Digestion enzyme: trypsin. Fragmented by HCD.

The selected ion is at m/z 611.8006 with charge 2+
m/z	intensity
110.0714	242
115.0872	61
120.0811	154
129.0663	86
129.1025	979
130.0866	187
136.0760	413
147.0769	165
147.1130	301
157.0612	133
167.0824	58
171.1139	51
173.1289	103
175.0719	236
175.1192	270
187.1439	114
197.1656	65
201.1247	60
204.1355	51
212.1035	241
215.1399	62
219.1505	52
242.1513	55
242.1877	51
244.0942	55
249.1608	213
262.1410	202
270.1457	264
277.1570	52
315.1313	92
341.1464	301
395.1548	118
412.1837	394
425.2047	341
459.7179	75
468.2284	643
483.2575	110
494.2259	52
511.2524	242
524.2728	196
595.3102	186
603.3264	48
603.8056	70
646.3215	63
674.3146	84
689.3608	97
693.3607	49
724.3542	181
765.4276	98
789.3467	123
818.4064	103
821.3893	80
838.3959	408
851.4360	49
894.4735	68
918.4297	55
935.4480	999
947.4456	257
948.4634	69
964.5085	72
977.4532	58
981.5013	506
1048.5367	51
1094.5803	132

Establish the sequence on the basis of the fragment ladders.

Precursor m/z 611.8006 at 2+ works out to 1221.587 Da neutral mass.

Series: y; read from: C-terminus; start: water plus a proton (19.018):
y1 147.1130: +128.0952 = K
y2 262.1410: +115.0280 = D
y3 425.2047: +163.0637 = Y
y4 524.2728: +99.0681 = V
y5 595.3102: +71.0374 = A
y6 724.3542: +129.0440 = E
y7 838.3959: +114.0417 = N
y8 935.4480: +97.0521 = P
y9 1048.5367: +113.0887 = L/I
From the last y ion to the intact peptide (MH+): 174.06 = a gap, perhaps A + C, or S + S

Together the steps give [174.06 Da]LPNEAVYDK, with each open stretch written as its mass. L stands for leucine or isoleucine, which have the same mass.

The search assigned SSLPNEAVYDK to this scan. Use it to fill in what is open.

Gap 174.06 -> SS (174.064)
Total: 1221.588 Da calculated, 1221.587 Da from the precursor.

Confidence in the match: 99%
Matched peaks: y(1)-H2O (129.10) | y(1)-NH3 (130.09) | Y immonium (136.08) | a(2) (147.08) | y(1) (147.11) | b(2)-H2O (157.06) | int(AV) (171.11) | int(SL-CO) (173.13) | b(2) (175.07) | int(SL) (201.12) | int(PN) (212.10) | int(NE) (244.09) | y(2) (262.14) | b(3)-H2O (270.15) | int(NEA) (315.13) | int(PNE) (341.15) | int(PNEA) (412.18) | y(3) (425.20) | y(8)-NH3^2 (459.72) | y(8)^2 (468.23) | int(PNEAV) (511.25) | y(4) (524.27) | y(5) (595.31) | int(PNEAVY) (674.31) | y(6) (724.35) | y(7) (838.40) | y(8)-NH3 (918.43) | y(8) (935.45) | y(9) (1048.54)